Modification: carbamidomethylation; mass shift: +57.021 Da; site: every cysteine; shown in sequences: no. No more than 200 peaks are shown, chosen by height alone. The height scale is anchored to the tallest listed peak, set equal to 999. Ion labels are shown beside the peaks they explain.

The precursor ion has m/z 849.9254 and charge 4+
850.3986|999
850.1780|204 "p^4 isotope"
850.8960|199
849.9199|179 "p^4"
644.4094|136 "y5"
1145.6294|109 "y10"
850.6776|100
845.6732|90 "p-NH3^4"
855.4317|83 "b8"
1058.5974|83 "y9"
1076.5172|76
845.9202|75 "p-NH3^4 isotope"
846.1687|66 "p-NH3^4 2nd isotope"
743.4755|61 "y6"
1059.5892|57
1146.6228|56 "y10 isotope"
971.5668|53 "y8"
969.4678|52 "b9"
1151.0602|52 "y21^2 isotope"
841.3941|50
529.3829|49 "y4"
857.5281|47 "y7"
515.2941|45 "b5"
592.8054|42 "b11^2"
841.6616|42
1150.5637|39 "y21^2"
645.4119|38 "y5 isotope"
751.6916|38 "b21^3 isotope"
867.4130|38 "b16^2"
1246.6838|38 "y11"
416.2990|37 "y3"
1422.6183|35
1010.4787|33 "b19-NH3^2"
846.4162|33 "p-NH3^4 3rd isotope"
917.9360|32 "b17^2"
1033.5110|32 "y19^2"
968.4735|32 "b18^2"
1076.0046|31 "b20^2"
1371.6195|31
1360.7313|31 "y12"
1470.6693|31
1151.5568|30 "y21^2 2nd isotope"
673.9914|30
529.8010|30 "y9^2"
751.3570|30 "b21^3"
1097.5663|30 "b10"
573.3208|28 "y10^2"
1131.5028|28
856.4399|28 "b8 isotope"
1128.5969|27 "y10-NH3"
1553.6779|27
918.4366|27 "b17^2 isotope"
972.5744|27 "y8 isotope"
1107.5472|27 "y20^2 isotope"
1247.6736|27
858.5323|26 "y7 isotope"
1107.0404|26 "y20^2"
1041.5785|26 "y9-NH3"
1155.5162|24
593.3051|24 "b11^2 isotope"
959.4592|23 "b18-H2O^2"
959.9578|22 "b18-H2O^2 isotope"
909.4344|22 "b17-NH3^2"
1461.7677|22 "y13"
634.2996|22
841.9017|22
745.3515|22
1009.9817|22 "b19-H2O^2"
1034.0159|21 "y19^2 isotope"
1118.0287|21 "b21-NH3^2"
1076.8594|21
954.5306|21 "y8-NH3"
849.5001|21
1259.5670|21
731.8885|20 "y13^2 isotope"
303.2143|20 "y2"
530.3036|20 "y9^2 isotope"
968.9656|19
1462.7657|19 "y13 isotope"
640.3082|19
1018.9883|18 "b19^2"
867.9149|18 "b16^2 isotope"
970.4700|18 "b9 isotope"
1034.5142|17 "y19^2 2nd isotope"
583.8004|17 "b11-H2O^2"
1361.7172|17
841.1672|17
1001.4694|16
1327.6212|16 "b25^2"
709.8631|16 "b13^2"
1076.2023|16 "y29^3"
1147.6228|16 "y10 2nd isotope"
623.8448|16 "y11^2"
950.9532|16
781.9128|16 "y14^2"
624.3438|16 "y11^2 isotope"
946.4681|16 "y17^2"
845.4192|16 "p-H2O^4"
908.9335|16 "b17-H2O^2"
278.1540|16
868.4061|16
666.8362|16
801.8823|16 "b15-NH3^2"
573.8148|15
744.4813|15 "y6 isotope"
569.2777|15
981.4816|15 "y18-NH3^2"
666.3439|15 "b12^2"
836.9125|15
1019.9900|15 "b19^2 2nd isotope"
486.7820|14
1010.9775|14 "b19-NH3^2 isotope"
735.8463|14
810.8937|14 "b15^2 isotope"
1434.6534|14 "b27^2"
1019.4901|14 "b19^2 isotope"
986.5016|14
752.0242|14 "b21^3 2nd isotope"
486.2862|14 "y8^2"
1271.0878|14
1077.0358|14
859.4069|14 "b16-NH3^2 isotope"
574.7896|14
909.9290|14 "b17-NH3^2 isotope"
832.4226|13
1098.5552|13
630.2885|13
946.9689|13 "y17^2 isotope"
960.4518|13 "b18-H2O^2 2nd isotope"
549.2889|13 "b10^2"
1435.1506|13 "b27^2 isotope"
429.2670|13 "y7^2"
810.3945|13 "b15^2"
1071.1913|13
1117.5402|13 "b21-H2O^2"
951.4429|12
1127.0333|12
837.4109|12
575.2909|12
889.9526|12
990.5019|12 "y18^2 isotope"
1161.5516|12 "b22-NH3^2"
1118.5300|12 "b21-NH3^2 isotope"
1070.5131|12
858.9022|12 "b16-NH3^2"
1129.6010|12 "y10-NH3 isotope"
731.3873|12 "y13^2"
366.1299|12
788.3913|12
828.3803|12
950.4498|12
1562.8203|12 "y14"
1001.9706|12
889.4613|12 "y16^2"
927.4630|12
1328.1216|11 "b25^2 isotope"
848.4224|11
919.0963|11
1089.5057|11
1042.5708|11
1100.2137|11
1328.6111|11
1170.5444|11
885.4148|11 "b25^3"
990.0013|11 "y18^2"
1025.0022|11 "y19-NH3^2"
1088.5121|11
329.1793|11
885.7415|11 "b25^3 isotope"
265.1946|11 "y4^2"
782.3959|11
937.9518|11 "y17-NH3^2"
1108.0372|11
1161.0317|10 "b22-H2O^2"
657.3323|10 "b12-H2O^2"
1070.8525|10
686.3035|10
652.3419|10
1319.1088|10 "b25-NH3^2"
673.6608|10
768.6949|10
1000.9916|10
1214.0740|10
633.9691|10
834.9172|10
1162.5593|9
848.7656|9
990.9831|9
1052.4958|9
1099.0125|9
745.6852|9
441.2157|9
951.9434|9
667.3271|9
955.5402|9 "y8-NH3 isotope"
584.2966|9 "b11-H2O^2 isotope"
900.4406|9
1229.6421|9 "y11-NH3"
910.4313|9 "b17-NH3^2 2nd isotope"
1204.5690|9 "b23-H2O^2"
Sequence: VATSRPQDNKSFSSNNTTTNTSSNNVDILKR - 99%
Mods: none | Chemical formula: C138H230N46O54 | Calculated monoisotopic mass: 3395.6666 Da | Error: +1.7 ppm | Share of listed intensity explained: 56% | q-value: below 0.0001 | Protein: Cell cycle protein GpsB (gpsB, Q99U42) | Position in protein: 73-103 | Stretches of unproven order: V1-A2, T3-R5, P6-D8, K30-R31

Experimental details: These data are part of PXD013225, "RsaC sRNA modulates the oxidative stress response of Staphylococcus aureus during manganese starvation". Derived from Staphylococcus aureus. The sample: material: cytoplasmic proteins; method: label-free nanoLC-MS/MS. Digest: trypsin.